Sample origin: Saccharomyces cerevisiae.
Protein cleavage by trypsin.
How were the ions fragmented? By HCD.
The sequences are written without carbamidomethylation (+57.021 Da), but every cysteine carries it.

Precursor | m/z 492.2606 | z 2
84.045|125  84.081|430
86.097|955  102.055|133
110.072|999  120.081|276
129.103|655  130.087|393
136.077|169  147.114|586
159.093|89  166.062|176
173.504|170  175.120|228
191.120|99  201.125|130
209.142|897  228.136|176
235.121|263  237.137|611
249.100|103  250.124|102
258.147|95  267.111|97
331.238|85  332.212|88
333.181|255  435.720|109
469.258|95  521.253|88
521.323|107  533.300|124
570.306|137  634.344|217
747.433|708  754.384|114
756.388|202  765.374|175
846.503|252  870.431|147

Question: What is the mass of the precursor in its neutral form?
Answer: Take the m/z, subtract 1.00728, multiply what remains by 2, and you get 982.507 Da.

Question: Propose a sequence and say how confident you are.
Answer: INWTHGGAK - high

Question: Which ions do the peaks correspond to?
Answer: 147.11 (y1), 469.26 (y5), 570.31 (y6), 756.39 (y7), 870.43 (y8), 435.72 (y8^2+), 228.14 (b2), 129.10 (y1-H2O), 130.09 (y1-NH3), 201.13 (y2-NH3), 258.15 (y3-NH3), 84.08 (immonium K-NH3), 86.10 (immonium L/I), 110.07 (immonium H), 159.09 (immonium W)
Probable co-eluting peptide: HVLTSIGEK [z=2] - 237.14 (b2), 333.18 (y3), 533.30 (y5), 634.34 (y6), 747.43 (y7), 846.50 (y8)